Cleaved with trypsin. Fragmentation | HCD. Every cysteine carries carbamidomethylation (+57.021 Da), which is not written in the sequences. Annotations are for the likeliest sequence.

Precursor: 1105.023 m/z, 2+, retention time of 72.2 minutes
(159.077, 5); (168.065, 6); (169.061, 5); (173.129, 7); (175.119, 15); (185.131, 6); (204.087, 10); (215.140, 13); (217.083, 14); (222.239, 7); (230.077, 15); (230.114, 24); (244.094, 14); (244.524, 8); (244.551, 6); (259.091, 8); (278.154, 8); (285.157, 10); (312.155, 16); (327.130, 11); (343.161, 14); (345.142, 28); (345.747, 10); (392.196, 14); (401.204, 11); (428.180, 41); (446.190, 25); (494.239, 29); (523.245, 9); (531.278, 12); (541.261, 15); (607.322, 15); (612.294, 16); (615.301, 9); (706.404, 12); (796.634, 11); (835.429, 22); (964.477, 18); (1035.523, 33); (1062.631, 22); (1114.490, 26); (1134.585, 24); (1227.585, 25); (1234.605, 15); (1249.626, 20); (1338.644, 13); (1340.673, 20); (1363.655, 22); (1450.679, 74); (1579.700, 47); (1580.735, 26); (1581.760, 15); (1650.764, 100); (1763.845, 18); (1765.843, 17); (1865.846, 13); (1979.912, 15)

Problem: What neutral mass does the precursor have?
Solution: Applying (m/z − 1.00728) × 2 yields 2208.031 Da.

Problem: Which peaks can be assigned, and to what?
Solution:
175.119 → y1 +R
494.239 → y4 +STM
607.322 → y5 +L
706.404 → y6 +V
835.429 → y7 +E
964.477 → y8 +E
1035.523 → y9 +A
1134.585 → y10 +V
1249.626 → y11 +D
1363.655 → y12 +N
1450.679 → y13 +S
1579.700 → y14 +E
1650.764 → y15 +A
1763.845 → y16 +I
1979.912 → y18 +DT
230.114 → b2 +TQ
345.142 → b3 +D
446.190 → b4 +T
327.130 → b3-H2O
428.180 → b4-H2O
541.261 → b5-H2O
612.294 → b6-H2O
215.140 → int TI
217.083 → int DT
230.077 → int ND
244.094 → int QD
259.091 → int EE
401.204 → int DTIA

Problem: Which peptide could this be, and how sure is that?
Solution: TQDTIAESNDVAEEVLSTMR 0.99

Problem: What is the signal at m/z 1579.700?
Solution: The peak at m/z 1579.700 belongs to y14, i.e. the last 14 residues (ESNDVAEEVLSTMR), charge 1+.